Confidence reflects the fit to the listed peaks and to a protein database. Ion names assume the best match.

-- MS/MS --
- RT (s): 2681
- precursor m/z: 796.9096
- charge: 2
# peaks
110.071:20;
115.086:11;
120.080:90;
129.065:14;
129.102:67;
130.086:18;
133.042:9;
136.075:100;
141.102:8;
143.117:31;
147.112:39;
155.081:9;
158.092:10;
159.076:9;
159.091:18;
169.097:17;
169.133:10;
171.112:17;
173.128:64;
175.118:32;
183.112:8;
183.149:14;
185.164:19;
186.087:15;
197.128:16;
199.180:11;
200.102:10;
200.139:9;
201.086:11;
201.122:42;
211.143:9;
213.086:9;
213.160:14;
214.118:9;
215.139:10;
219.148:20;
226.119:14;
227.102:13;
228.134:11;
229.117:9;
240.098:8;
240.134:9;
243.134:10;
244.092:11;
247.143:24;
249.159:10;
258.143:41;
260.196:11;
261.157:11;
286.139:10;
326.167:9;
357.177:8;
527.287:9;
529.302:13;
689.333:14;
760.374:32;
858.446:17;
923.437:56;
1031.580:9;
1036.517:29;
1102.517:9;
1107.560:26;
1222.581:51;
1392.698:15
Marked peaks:
y1 +R 175.118
y5 529.302
y6 +C(+57.02) 689.333
y7 +A 760.374
y8 +Y 923.437
y9 +L 1036.517
y10 +A 1107.560
y11 +D 1222.581
y13 +GI 1392.698
b2 +SL 201.122
b3 +G 258.143
y1-NH3 158.092
b2-H2O 183.112
b3-H2O 240.134
a2 173.128
internal-LG-CO 143.117
internal-GP 155.081
internal-LG 171.112
internal-PL-CO 183.149
internal-PL 211.143
internal-ID 229.117
internal-GID 286.139
internal-GIDA 357.177
imm. C(cam) 133.042
imm. Y 136.075
Putative peptide: SLGIDALYAC(+57.02)GPLSR
ID confidence: confident, 99%
Calculated mass: 1591.8028 Da; Precursor mass error: +1.1 ppm; Matched intensity: 50%; Bond coverage: 10 of 14

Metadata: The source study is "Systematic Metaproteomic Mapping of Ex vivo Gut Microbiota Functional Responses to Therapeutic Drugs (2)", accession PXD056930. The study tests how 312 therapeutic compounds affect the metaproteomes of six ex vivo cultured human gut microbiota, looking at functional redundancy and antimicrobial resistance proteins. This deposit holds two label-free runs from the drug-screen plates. The sample: organism: human gut metagenome; material: feces (ex vivo cultured gut microbiota). For digestion, trypsin was used. Mass spectrometer Orbitrap Exploris 480, fragmentation HCD.